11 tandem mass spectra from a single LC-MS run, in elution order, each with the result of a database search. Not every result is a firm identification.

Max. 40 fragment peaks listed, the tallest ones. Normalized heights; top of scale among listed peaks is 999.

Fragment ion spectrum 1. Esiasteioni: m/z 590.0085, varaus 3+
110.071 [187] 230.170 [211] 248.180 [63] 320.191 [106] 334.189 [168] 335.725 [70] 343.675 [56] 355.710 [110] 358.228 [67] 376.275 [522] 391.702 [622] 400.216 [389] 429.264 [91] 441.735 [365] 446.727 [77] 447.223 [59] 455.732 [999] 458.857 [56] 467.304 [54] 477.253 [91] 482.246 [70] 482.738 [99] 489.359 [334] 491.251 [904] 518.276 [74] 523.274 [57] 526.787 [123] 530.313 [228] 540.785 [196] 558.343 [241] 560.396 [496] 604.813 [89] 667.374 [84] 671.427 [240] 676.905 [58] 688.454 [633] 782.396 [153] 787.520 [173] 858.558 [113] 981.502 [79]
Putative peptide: [TMT6plex]-QATHDQAVQALK[TMT6plex] (firm, 99%)
Precursor mass error: -0.5 ppm
From protein: Syntrophin beta 2 (SNTB2, A0ABI7WBV6)
Neutral mass: 1767.004 Da
Assignments: y1+ 376.275, y2+ 489.359, y3+ 560.396, y4+ 688.454, y5+ 787.520, y6+ 858.558, b1+ 358.228, b2+ 429.264, b3+ 530.313, b4+ 667.374, b4++ 334.189, b5+ 782.396, b5++ 391.702, b6++ 455.732, b7+ 981.502, b7++ 491.251, b8++ 540.785, b9++ 604.813, y4-NH3+ 671.427, b6-H2O++ 446.727, b6-NH3++ 447.223, b7-H2O++ 482.246, b7-NH3++ 482.738, imm H 110.071, whole tag 230.170

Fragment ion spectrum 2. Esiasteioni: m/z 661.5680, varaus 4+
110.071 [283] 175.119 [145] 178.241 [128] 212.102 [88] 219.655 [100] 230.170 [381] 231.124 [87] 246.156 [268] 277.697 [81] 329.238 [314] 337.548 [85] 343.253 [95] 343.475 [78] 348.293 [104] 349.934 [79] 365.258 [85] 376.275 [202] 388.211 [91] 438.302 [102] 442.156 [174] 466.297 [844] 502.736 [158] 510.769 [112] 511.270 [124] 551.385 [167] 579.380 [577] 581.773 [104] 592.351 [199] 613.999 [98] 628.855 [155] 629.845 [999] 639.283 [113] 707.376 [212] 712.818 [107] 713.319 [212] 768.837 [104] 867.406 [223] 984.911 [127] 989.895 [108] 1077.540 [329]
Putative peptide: [TMT6plex]-VHIPNDDAQFDASHC[Carbamidomethyl]DSEK[TMT6plex] (firm, 99%)
Precursor mass error: -0.3 ppm
From protein: Histone-binding protein RBBP4-like N-terminal domain-containing protein (RBBP7, A0ABI7W2K5)
Neutral mass: 2642.243 Da
Assignments: y1+ 376.275, y3+ 592.351, y4+ 707.376, y5+ 867.406, y6++ 502.736, y8++ 581.773, y9++ 639.283, y10++ 712.818, b1+ 329.238, b2+ 466.297, b3+ 579.380, b7++ 510.769, a2+ 438.302, a3+ 551.385, int. PN 212.102, int. PNDD 442.156, imm H 110.071, whole tag 230.170, b7++ M+1 511.270

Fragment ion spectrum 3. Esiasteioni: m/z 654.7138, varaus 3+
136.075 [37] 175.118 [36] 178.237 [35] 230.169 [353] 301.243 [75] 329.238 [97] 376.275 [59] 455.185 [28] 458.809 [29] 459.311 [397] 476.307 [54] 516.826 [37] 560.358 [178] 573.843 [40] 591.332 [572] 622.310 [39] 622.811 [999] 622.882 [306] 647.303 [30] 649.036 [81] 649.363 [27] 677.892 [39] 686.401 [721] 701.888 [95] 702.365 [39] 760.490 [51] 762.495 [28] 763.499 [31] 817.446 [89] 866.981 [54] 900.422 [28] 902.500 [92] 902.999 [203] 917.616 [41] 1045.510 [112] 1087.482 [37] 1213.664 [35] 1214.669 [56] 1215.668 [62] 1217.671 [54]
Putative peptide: [TMT6plex]-VFDPQNDK[TMT6plex]PSK[TMT6plex] (firm, 99%)
Precursor mass error: +0.3 ppm
From protein: Actin-related protein 2/3 complex subunit 3 (ARPC3, A0ABI8ADX7)
Neutral mass: 1961.120 Da
Assignments: y1+ 376.275, y3+ 560.358, y4+ 917.616, y4++ 459.311, y5++ 516.826, y6++ 573.843, y8++ 686.401, y10++ 817.446, b1+ 329.238, b2+ 476.307, b3+ 591.332, b7+ 1045.510, b8++ 701.888, y8-NH3++ 677.892, a1+ 301.243, p-NH3+++ 649.036, int. DPQN 455.185, whole tag 230.169

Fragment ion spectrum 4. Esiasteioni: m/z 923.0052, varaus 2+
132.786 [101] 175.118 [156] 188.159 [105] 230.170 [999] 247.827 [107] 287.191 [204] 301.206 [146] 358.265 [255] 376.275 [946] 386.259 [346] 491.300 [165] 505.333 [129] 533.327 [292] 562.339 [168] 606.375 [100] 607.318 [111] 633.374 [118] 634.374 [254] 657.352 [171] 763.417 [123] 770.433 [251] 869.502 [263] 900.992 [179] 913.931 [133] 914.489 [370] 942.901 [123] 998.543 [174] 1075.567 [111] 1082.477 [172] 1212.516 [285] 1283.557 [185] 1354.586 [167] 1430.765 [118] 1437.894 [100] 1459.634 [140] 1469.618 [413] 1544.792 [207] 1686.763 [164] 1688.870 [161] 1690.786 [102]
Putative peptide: [TMT6plex]-ANGGGALVENTTVGISR (good, 90%)
Precursor mass error: +0.2 ppm
From protein: N-acetyltaurine hydrolase (PTER, A0ABI7YS32)
Neutral mass: 1843.996 Da
Assignments: y1+ 175.118, y10+ 1075.567, y15+ 1430.765, y16+ 1544.792, b1+ 301.206, b6+ 657.352, b7+ 770.433, b8+ 869.502, b9+ 998.543, p-NH3++ 914.489, whole tag 230.170

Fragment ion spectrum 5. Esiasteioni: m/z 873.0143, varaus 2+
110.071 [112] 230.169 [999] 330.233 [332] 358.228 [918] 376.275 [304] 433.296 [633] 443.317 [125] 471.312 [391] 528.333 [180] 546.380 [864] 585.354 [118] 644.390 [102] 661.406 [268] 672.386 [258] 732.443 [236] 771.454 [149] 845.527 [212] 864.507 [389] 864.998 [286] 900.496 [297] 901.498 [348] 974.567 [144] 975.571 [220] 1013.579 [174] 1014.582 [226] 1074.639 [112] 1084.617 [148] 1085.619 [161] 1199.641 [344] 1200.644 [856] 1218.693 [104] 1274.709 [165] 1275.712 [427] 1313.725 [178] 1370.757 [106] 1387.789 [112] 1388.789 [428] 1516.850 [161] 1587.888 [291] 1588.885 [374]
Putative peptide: [TMT6plex]-QLGGSVELADIGK[TMT6plex] (firm, 99%)
Precursor mass error: +0.2 ppm
From protein: Cytosolic non-specific dipeptidase (CNDP2, A0ABI7X4T6)
Neutral mass: 1744.014 Da
Assignments: y1+ 376.275, y2+ 433.296, y3+ 546.380, y4+ 661.406, y5+ 732.443, y6+ 845.527, y7+ 974.567, y11+ 1274.709, y12+ 1387.789, b1+ 358.228, b2+ 471.312, b3+ 528.333, b4+ 585.354, b5+ 672.386, b6+ 771.454, b7+ 900.496, b8+ 1013.579, b9+ 1084.617, b10+ 1199.641, y12-NH3+ 1370.757, a1+ 330.233, a2+ 443.317, a5+ 644.390, whole tag 230.169, b9+ M+1 1085.619

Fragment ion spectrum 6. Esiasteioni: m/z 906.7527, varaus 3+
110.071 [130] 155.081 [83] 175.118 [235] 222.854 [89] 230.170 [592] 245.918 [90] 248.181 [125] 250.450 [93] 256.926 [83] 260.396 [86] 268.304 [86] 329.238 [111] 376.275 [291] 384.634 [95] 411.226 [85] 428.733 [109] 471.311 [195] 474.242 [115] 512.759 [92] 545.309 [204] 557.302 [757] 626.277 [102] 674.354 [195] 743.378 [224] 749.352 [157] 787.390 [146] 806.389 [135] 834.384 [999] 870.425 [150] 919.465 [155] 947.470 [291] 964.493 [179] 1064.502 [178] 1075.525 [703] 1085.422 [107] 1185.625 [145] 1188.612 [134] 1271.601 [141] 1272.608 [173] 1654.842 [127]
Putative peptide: [TMT6plex]-VTDEC[Carbamidomethyl]IQIMGGM[Oxidation]GFM[Oxidation]TEPGVER (speculative, 35%); [TMT6plex]-VTDEC[Carbamidomethyl]IQIM[Oxidation]GGM[Oxidation]GFMTEPGVER (speculative, 30%); [TMT6plex]-VTDEC[Carbamidomethyl]IQIM[Oxidation]GGMGFM[Oxidation]TEPGVER (speculative, 25%)
From protein: Very long-chain specific acyl-CoA dehydrogenase, mitochondrial (ACADVL, A0ABI7XNW4)
Neutral mass: 2717.236 Da
Assignments (best match): y1+ 175.118, y5+ 557.302, y7+ 787.390, b1+ 329.238, b3+ 545.309, b4+ 674.354, b5+ 834.384, b6+ 947.470, b7+ 1075.525, b8+ 1188.612, y8-CH4SO+ 870.425, a5+ 806.389, int. PG 155.081, whole tag 230.170

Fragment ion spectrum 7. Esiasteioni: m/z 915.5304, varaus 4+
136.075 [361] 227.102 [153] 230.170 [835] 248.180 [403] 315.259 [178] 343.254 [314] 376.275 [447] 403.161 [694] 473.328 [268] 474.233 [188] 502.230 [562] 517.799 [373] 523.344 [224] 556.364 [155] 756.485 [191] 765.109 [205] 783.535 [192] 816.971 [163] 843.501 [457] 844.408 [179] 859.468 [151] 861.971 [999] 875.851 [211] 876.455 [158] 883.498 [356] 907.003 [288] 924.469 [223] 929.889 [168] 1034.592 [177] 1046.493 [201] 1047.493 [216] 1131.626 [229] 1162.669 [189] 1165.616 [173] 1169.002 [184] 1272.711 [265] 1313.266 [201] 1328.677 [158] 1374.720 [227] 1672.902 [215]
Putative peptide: [TMT6plex]-LVNSLYPDGSK[TMT6plex]PVK[TMT6plex]VPENPPSMVFK[TMT6plex] (good, 90%)
Precursor mass error: -1.5 ppm
From protein: Transgelin (TAGLN, A0ABI8ADB1)
Neutral mass: 3658.092 Da
Assignments: y1+ 376.275, y2+ 523.344, y7+ 1034.592, y7++ 517.799, y10+ 1374.720, y17+++ 843.501, b1+ 343.254, b3+ 556.364, b5+ 756.485, b8+ 1131.626, b11++ 816.971, b18++ 1313.266, b18+++ 875.851, a1+ 315.259, imm Y 136.075, whole tag 230.170

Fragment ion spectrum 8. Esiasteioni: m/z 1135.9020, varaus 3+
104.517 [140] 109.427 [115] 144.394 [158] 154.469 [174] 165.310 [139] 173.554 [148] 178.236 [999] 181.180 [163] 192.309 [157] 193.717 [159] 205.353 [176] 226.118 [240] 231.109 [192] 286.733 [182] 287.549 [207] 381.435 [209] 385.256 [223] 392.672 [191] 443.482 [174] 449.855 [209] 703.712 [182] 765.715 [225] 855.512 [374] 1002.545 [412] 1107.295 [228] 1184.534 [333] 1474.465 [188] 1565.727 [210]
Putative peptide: [TMT6plex]-IQDVGLM[Oxidation]PMGGTVPGAAPAAAAPEEAEEDIPR (tentative, 60%); something else (tentative, 40%)
Neutral mass: 3404.684 Da
Assignments: y3+ 385.256, y10+ 1184.534, y15+ 1565.727, b6+ 855.512, b7+ 1002.545, int. PGA 226.118

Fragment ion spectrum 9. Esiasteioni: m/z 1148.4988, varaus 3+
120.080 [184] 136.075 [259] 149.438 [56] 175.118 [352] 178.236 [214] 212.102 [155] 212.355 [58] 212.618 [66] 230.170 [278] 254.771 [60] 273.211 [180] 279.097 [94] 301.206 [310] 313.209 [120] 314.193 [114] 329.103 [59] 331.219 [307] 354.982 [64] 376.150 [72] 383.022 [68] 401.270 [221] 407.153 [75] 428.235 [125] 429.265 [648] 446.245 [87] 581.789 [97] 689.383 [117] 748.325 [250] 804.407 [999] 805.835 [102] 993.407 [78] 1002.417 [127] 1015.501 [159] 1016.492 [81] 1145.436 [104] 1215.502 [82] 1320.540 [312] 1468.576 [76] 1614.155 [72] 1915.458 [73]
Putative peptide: [TMT6plex]-AQPYDPNFYDETYDYGGFTMMFDDRR (good, 90%)
Precursor mass error: -0.1 ppm
From protein: Heterogeneous nuclear ribonucleoprotein K (HNRNPK, A0ABI7WK84)
Neutral mass: 3442.475 Da
Assignments: y1+ 175.118, y2+ 331.219, y3+ 446.245, y12++ 748.325, y13++ 805.835, y16++ 1002.417, y21++ 1320.540, b1+ 301.206, b2+ 429.265, b4+ 689.383, b5+ 804.407, b7+ 1015.501, y2-H2O+ 313.209, y2-NH3+ 314.193, y3-H2O+ 428.235, y16-H2O++ 993.407, a1+ 273.211, a2+ 401.270, int. PN 212.102, int. YD 279.097, int. PYD 376.150, imm F 120.080, imm Y 136.075, whole tag 230.170

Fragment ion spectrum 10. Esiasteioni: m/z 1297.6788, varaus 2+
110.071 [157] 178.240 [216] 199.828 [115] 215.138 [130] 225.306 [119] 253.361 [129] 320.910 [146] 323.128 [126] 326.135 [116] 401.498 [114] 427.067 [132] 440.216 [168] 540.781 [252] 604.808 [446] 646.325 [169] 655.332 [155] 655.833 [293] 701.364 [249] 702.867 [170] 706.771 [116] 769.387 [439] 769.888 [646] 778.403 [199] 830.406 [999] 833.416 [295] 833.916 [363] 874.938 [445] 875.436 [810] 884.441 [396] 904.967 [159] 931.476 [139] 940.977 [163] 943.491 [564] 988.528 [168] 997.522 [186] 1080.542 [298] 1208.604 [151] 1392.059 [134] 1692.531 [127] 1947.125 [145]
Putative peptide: [TMT6plex]-EENVEIHQTLDQTLLELNNL (good, 90%)
Precursor mass error: -0.3 ppm
From protein: Tropomyosin 2 (TPM2, A0ABI7X2V9)
Neutral mass: 2593.343 Da
Assignments: b4+ 701.364, b5+ 830.406, b6+ 943.491, b7+ 1080.542, b8+ 1208.604, b11++ 769.387, b12++ 833.416, b10-H2O++ 702.867, b13-H2O++ 874.938, b14-H2O++ 931.476, int. TL 215.138, imm H 110.071, b11++ M+1 769.888, b12++ M+1 833.916, b13-H2O++ M+1 875.436

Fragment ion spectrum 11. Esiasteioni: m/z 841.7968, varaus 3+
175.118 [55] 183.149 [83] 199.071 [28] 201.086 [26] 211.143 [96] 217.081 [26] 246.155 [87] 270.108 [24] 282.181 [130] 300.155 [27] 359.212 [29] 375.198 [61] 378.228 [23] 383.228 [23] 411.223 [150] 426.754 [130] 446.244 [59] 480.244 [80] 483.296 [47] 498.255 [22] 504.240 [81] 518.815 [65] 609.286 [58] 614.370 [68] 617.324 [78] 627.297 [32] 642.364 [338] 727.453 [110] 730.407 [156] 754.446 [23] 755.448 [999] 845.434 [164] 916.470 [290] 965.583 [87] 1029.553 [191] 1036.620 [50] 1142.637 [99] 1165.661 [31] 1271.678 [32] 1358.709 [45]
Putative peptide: [TMT6plex]-ESPVIPLAESELLADILEEAR (firm, 99%)
Precursor mass error: +0.1 ppm
From protein: Trans-1,2-dihydrobenzene-1,2-diol dehydrogenase (BAX, A0ABI7Y8B6)
Neutral mass: 2522.369 Da
Assignments: y1+ 175.118, y2+ 246.155, y3+ 375.198, y4+ 504.240, y5+ 617.324, y6+ 730.407, y7+ 845.434, y8+ 916.470, y9+ 1029.553, y10+ 1142.637, y11+ 1271.678, y12+ 1358.709, b1+ 359.212, b2+ 446.244, b4+ 642.364, b5+ 755.448, b7+ 965.583, b8+ 1036.620, b9+ 1165.661, a4+ 614.370, a5+ 727.453, int. IP-CO 183.149, int. ES-H2O 199.071, int. AE 201.086, int. IP 211.143, int. ES 217.081, int. PLA 282.181, int. LAD 300.155, int. PLAE 411.223, int. PLAES 498.255, int. PLAESE 627.297

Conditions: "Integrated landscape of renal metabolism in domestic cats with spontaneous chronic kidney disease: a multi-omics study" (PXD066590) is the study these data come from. This sample is of Felis catus origin. Sample conditions: material: kidney cortex. Proteins were cut into peptides with trypsin. MS instrument: Orbitrap Fusion Lumos.